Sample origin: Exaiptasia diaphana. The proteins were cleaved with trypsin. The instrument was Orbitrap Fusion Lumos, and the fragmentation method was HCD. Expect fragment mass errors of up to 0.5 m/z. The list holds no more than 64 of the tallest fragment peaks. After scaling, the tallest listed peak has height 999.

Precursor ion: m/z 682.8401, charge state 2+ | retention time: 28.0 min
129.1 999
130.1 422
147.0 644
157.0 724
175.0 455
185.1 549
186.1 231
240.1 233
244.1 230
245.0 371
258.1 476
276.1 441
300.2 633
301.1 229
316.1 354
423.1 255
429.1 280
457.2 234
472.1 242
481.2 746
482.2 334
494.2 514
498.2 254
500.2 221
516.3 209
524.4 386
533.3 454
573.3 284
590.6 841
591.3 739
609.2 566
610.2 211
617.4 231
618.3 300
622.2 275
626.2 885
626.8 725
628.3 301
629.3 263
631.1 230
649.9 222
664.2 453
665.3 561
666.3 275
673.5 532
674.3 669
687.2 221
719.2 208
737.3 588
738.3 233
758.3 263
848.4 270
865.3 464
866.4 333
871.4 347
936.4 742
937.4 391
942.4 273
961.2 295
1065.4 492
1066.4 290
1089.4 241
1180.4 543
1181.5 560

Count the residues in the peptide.
The peptide is 12 residues long.

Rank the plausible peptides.
LADEAQKDAFEK
Confidence: firm

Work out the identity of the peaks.
129.1 [y1-H2O]; 147.0 [y1]; 157.0 [a2]; 185.1 [b2]; 276.1 [y2]; 300.2 [b3]; 423.1 [y3]; 429.1 [b4]; 472.1 [a5]; 494.2 [y4]; 500.2 [b5]; 533.3 [y9²⁺]; 590.6 [y10²⁺]; 609.2 [y5]; 617.4 [y11-H2O²⁺]; 626.2 [y11²⁺]; 628.3 [b6]; 673.5 [prec-H2O²⁺]; 719.2 [y6-H2O]; 737.3 [y6]; 848.4 [y7-NH3]; 865.3 [y7]; 866.4 [y7 iso1]; 871.4 [b8]; 936.4 [y8]; 937.4 [y8 iso1]; 942.4 [b9]; 1065.4 [y9]; 1066.4 [y9 iso1]; 1089.4 [b10]; 1180.4 [y10]

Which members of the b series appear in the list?
b2, b3, b4, b5, b6, b8, b9 and b10.